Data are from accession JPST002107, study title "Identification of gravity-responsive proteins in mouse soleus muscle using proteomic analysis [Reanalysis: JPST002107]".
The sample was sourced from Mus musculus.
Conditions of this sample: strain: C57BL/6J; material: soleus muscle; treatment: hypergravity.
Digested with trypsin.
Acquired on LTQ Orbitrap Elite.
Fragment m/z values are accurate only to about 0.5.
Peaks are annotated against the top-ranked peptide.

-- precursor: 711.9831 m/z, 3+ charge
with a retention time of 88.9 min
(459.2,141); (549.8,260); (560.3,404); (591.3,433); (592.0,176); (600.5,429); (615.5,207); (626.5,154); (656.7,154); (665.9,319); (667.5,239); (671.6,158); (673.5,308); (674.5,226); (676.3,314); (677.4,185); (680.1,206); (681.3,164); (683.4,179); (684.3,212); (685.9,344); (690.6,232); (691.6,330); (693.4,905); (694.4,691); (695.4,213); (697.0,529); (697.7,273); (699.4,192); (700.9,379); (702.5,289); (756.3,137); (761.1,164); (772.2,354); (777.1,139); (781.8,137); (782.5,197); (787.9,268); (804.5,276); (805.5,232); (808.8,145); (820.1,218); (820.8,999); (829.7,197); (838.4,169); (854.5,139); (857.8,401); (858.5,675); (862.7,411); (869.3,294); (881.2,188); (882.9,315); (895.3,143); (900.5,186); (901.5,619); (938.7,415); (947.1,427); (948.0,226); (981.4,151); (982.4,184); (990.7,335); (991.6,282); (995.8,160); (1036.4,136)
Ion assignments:
y3 459.2
y4 560.3
y5 673.5
y6 804.5
y8 1036.4
y11(2+) 684.3
y14(2+) 882.9
y15(2+) 947.1
y16(2+) 990.7
b9(2+) 549.8
b10(2+) 600.5
b11(2+) 665.9
b13(2+) 787.9
b7 or b14(2+) 838.4
Call: (cam)-PSQMEHAMETMMLTFHR (probable, 85%)
Theoretical neutral mass: 2132.9264 Da
Intensity explained: 22%
Bonds covered: 10 of 16
Source protein: Protein S100-A10 (S100a10, P08207)
Observed mass: 2132.927 Da
Residues whose order the peaks leave open: M4-H6, A7-E9, F15-R17